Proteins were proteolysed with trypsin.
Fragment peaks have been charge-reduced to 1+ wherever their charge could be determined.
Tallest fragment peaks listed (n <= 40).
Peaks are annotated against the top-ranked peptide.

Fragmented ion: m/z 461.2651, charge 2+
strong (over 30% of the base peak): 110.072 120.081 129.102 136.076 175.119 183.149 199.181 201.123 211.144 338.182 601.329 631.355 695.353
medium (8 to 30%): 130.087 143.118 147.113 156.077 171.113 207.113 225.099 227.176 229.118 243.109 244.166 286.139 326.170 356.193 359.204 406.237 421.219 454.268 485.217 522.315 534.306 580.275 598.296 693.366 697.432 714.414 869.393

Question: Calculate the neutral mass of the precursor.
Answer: That works out to 920.516 Da: (m/z − 1.00728) × 2.

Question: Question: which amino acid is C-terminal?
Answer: Arginine, written R.

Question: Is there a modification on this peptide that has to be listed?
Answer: Yes, specifically oxidation on M5.

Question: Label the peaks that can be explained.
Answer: y1 175.12, y2 338.18, y3 485.22, y4 598.30, y5 695.35, b2 227.18, y3-CH4SO 421.22, y4-CH4SO 534.31, y5-CH4SO 631.36, a2 199.18, immonium Y 136.08

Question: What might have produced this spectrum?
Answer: IIPIM[+15.9949]YR
ID confidence: 99%
Competing matches: none

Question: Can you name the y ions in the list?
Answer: y1, y2, y3, y4 and y5.